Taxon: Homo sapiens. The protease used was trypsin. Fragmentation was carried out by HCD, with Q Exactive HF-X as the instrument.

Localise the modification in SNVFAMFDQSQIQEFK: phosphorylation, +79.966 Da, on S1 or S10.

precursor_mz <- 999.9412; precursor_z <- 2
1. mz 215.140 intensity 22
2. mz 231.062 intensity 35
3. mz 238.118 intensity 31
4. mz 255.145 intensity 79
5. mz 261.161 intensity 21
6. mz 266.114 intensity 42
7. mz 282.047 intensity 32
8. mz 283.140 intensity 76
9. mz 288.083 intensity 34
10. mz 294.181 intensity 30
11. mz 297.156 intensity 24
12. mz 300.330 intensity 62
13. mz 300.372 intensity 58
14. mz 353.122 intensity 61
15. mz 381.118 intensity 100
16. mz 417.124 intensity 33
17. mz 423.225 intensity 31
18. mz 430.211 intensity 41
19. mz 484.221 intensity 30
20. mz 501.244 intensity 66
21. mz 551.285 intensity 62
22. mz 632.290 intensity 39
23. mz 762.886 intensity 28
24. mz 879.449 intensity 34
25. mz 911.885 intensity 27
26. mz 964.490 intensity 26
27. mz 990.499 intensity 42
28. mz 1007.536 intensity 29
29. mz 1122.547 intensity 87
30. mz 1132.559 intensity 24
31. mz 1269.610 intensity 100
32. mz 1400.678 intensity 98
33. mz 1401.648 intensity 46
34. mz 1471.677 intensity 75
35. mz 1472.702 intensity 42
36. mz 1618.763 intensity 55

The modification must be on S1, not on S10, to fit b3+ at 381.118, y10+ at 1269.610 and y11+ at 1400.678. The modification resides on S1; written in full, S[Phospho]NVFAMFDQSQIQEFK.

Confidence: firm, 99%
Ions assigned: b2+ at 282.047, b3-H3PO4+ at 283.140, y2+ at 294.181, a3+ at 353.122, b3+ at 381.118, y3+ at 423.225, b4-H3PO4+ at 430.211, b5-H3PO4+ at 501.244, y4+ at 551.285, b6-H3PO4+ at 632.290, y7+ at 879.449, y8-NH3+ at 990.499, y8+ at 1007.536, y9+ at 1122.547, y10+ at 1269.610, y11+ at 1400.678, y12+ at 1471.677, y13+ at 1618.763